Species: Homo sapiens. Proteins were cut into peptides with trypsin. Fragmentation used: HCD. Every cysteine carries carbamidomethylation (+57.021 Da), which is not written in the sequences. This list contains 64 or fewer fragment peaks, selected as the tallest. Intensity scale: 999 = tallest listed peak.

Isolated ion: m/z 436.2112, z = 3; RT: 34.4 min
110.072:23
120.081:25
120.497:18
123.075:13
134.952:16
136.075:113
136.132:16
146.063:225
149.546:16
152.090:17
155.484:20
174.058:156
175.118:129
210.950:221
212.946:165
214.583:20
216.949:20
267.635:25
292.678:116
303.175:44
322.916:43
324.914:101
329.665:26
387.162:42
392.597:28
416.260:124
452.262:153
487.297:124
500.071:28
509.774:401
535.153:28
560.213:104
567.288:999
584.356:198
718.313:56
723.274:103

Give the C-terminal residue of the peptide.
R, arginine.

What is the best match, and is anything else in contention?
[Acetyl]-MDDRYPALQR
Estimated confidence: confident, 99%
Not ruled out: -

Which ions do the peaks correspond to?
175.118,y1
303.175,y2
152.090,y2(2+)
416.260,y3
487.297,y4
584.356,y5
292.678,y5(2+)
452.262,y7(2+)
509.774,y8(2+)
567.288,y9(2+)
174.058,b1
560.213,b4
723.274,b5
146.063,a1
387.162,internal-DDR
136.075,imm. Y